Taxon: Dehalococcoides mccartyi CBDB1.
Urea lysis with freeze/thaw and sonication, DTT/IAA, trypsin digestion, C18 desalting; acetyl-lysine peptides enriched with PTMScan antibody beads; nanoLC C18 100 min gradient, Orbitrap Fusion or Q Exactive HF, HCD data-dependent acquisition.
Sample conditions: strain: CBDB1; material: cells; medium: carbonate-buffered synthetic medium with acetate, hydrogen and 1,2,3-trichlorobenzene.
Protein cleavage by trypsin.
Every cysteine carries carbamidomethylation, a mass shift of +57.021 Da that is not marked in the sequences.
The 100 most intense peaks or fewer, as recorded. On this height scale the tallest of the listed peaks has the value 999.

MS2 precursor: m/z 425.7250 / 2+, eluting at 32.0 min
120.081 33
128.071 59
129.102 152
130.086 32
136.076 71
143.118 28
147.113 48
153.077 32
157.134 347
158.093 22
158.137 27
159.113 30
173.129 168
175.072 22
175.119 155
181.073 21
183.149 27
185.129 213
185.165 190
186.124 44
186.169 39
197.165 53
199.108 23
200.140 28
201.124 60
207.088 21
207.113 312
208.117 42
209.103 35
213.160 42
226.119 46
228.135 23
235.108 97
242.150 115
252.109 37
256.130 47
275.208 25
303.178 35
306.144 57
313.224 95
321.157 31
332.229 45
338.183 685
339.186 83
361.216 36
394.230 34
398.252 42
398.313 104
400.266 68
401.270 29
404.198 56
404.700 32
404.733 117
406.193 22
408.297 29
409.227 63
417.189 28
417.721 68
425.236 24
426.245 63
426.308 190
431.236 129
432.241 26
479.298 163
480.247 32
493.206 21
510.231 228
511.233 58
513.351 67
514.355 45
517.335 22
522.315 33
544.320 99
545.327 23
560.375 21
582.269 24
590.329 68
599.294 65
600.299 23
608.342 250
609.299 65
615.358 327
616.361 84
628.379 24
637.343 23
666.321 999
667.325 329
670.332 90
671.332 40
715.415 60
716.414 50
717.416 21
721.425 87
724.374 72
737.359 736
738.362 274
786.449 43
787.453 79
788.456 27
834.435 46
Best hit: IAGVGDYR (confidence 99%)
PTMs: none; Chemical formula: C37H59N11O12; Calculated monoisotopic mass: 849.4345 Da; Bonds covered: 6 of 7; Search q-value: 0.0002; Protein match: Adenine deaminase (ade, Q3ZXH1); Organism: Dehalococcoides mccartyi
Peak annotations:
imm(Y) 136.076
a2 157.134
y1-NH3 158.093
a2 iso1 158.137
y1 175.119
b2 185.129
internal-AGV 228.135
b3 242.150
y2-NH3 321.157
y2 338.183
y2 iso1 339.186
y4-NH3 493.206
y4 510.231
y4 iso1 511.233
y5 609.299
y6 666.321
y6 iso1 667.325
y7 737.359
y7 iso1 738.362
Looks chimeric with: SFAIQAGR [z=2] - b2 235.108, y3 303.178, b3 306.144, y4 431.236, y5 544.320, y6 615.358